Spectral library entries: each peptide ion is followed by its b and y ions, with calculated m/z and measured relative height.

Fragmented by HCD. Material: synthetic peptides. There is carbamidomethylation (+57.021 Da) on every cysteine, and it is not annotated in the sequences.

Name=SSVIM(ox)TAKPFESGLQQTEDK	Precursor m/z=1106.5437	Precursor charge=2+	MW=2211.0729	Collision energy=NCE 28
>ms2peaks
(1378.6486 100) "y12"|(1005.4847 18) "y9"|(492.2300 15) "y4"
(748.3472 15) "y6"|(913.4355 15) "y16 2+"|(969.9775 15) "y17 2+"
(1033.4910 12) "b19 2+"|(534.2592 9) "b5"|(1506.7434 9) "y13"
(274.1397 6) "b3"|(387.2238 6) "b4"|(391.1823 6) "y3"
(620.2886 6) "y5"|(635.3069 6) "b6"|(706.3440 6) "b7"
(834.4390 6) "b8"|(918.4527 6) "y8"|(1134.5273 6) "y10"
(1577.7805 6) "y14"|(262.1397 3) "y2"

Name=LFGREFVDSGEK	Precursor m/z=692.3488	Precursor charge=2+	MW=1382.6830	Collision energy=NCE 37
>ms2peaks
(964.4887 100) "b8"|(420.2089 70) "y4"|(147.1128 67) "y1"
(1108.5422 25) "b10"|(1237.5848 23) "b11"|(333.1768 22) "y3"
(750.3933 19) "b6"|(535.2358 16) "y5"|(849.4617 16) "b7"
(474.2823 15) "b4"|(276.1554 14) "y2"|(261.1598 10) "b2"
(603.3250 10) "b5"|(1123.5378 10) "y10"|(635.8068 8) "y11 2+"
(1051.5208 8) "b9"|(634.3043 6) "y6"|(781.3727 6) "y7"
(1270.6062 6) "y11"|(562.2725 5) "y10 2+"|(910.4153 5) "y8"
(482.7480 2) "b8 2+"

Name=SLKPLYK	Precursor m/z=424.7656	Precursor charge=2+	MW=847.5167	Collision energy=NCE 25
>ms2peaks
(648.4079 100) "y5"|(520.3130 99) "y4"|(201.1234 49) "b2"
(147.1128 37) "y1"|(324.7076 26) "y5 2+"|(702.4185 24) "b6"
(310.1761 22) "y2"|(539.3552 14) "b5"|(381.2496 13) "y6 2+"
(423.2602 5) "y3"|(761.4920 4) "y6"|(329.2183 3) "b3"

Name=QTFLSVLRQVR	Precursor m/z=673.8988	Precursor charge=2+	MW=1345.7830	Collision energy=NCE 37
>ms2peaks
(175.1190 100) "y1"|(230.1135 54) "b2"|(402.2459 25) "y3"
(377.1819 21) "b3"|(559.3456 21) "y9 2+"|(609.8695 17) "y10 2+"
(857.5316 17) "y7"|(1172.6786 12) "b10"|(274.1874 8) "y2"
(429.2694 8) "y7 2+"|(485.8115 8) "y8 2+"|(671.4311 8) "y5"
(945.5516 8) "b8"|(970.6156 8) "y8"|(1073.6102 8) "b9"
(1117.6841 8) "y9"|(385.7534 4) "y6 2+"|(770.4995 4) "y6"

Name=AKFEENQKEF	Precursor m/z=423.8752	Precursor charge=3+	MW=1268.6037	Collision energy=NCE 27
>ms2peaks
(166.0863 100) "y1"|(423.2238 80) "y3"|(200.1394 54) "b2"
(605.2930 34) "b5"|(476.2504 32) "b4"|(551.2824 29) "y4"
(552.7697 29) "b9 2+"|(665.3253 24) "y5"|(347.2078 22) "b3"
(599.7906 19) "y9 2+"|(535.7431 14) "y8 2+"|(295.1288 11) "y2"
(719.3359 11) "b6"|(847.3945 11) "b7"|(360.1716 8) "b6 2+"
(488.2484 8) "b8 2+"|(462.2089 7) "y7 2+"|(794.3679 7) "y6"
(333.1663 6) "y5 2+"|(923.4105 5) "y7"|(238.6288 4) "b4 2+"
(303.1501 4) "b5 2+"|(975.4894 3) "b8"|(276.1448 2) "y4 2+"

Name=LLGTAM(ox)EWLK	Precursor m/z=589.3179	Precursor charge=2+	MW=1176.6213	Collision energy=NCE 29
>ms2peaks
(951.4604 100) "y8"|(227.1754 27) "b2"|(793.3913 12) "y6"
(1064.5444 11) "y9"|(894.4390 9) "y7"|(532.7759 7) "y9 2+"
(147.1128 6) "y1"|(722.3542 5) "y5"|(284.1969 4) "b3"
(446.2762 4) "y3"|(260.1969 3) "y2"|(575.3188 3) "y4"
(397.1993 2) "y6 2+"|(447.7231 2) "y7 2+"|(476.2339 2) "y8 2+"
(918.4390 2) "b8"|(385.2445 1) "b4"

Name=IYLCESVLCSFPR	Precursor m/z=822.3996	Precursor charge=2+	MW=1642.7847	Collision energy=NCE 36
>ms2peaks
(1254.5605 100) "y10"|(965.4873 94) "y8"|(277.1547 91) "b2"
(779.3868 81) "y6"|(1094.5299 76) "y9"|(666.3028 48) "y5"
(1367.6447 47) "y11"|(878.4553 34) "y7"|(272.1717 31) "y2"
(175.1190 25) "y1"|(506.2722 22) "y4"|(419.2401 15) "y3"
(390.2387 8) "b3"

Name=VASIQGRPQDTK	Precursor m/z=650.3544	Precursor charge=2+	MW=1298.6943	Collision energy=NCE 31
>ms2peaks
(1052.5483 100) "b10"|(248.1605 97) "y2"|(565.3016 74) "y10 2+"
(929.4799 71) "y8"|(801.4213 61) "y7"|(600.8202 52) "y11 2+"
(1129.5961 39) "y10"|(258.1448 35) "b3"|(171.1128 29) "b2"
(588.2988 19) "y5"|(712.4100 19) "b7"|(1042.5640 19) "y9"
(147.1128 16) "y1"|(521.7856 16) "y9 2+"|(465.2436 13) "y8 2+"
(363.1874 10) "y3"|(1153.5961 10) "b11"|(371.2289 6) "b4"
(937.5214 6) "b9"|(1200.6332 6) "y11"|(744.3999 3) "y6"

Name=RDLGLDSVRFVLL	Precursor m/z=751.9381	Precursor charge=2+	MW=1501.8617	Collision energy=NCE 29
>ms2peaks
(670.3519 100) "b6"|(833.5244 100) "y7"|(272.1353 50) "b2"
(686.3908 50) "b12 2+"|(506.7803 25) "b9 2+"

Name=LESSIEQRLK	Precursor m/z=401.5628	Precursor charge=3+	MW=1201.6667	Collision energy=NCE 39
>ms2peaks
(673.3992 100) "y5"|(544.3566 58) "y4"|(147.1128 32) "y1"
(786.4832 29) "y6"|(873.5153 16) "y7"|(243.1339 12) "b2"
(545.2986 10) "y9 2+"|(416.2980 9) "y3"|(393.7452 8) "y6 2+"
(260.1969 7) "y2"|(437.2613 6) "y7 2+"|(480.7773 4) "y8 2+"
(960.5472 3) "y8"|(417.1980 2) "b4"